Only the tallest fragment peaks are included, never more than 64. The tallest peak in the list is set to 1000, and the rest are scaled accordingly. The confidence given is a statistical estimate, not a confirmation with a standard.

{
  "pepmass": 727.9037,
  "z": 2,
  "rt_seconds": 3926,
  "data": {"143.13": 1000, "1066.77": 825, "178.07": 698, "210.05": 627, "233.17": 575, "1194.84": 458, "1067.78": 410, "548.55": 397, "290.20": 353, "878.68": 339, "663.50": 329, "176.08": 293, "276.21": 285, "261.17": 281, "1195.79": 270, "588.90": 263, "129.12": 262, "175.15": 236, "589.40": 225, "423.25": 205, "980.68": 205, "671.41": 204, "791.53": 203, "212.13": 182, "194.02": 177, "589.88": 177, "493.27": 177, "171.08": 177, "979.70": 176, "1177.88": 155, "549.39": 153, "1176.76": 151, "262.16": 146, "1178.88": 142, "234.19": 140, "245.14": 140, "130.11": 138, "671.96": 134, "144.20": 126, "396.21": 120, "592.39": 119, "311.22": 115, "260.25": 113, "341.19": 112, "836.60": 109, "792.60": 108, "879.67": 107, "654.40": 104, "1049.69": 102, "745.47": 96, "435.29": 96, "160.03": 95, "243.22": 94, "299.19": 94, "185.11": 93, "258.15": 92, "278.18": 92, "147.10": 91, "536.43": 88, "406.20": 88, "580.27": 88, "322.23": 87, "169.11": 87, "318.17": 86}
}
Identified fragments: 175.15 [y1 +R], 322.23 [y2 +F], 435.29 [y3 +L], 548.55 [y4 +L], 663.50 [y5 +D], 791.53 [y6 +K], 878.68 [y7 +S], 979.70 [y8 +T], 1066.77 [y9 +S], 1194.84 [y10 +Q], 261.17 [b2 +LF], 1049.69 [y9-17], 1176.76 [y10-18], 243.22 [b2-18], 233.17 [a2], 879.67 [y7+i], 1067.78 [y9+i], 1195.79 [y10+i]
Candidate: LFQSTSKDLLFR (very strong)
Molecular formula: C67H107N17O19; Mass error: -0.0 ppm; Share of listed intensity explained: 37%; Bond coverage: 10 of 11; Neutral mass: 1453.793 Da; Residues the ladder does not order: L1-F2

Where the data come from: Proteins were digested with trypsin. Fragmentation type: HCD. Fragment tolerance: 0.5 m/z.